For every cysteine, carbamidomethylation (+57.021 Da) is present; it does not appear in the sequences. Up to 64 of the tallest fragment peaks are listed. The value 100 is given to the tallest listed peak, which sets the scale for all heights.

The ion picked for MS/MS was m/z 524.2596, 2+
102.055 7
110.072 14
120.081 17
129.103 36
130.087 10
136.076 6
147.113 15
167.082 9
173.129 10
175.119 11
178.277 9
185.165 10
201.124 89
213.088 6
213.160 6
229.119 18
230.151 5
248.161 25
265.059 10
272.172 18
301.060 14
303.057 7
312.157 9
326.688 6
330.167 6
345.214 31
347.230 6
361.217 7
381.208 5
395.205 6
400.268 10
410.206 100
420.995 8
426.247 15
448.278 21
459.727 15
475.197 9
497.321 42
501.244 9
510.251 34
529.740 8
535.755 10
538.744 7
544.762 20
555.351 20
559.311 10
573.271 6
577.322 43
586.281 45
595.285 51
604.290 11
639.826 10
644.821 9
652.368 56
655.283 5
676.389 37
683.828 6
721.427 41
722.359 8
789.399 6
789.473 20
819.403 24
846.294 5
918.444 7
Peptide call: DLPS[+79.9663]PLPTK - high, 99%
Modifications: phosphorylation on S4
Formula: C44H75N10O17P
Precursor error: -0.3 ppm
Share of listed intensity explained: 37%
Residues whose order the peaks leave open: D1-L2, P3-S4, P5-L6
Matched peaks: 147.113: y1 | 248.161: y2 | 345.214: y3 | 555.351: y5 | 819.403: y7 | 410.206: y7 2+ | 229.119: b2 | 129.103: y1-H2O | 130.087: y1-NH3 | 230.151: y2-H2O | 721.427: y7-H3PO4 | 361.217: y7-H3PO4 2+ | 201.124: a2 | 475.197: internal LPS[+79.9663]P

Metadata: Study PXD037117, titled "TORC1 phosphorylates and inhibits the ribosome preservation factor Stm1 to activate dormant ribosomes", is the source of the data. The study's record names Saccharomyces cerevisiae and Homo sapiens. Sample conditions: extract: phosphopeptides (Fe(III)-IMAC enrichment). Acquisition instrument: Orbitrap Fusion Lumos.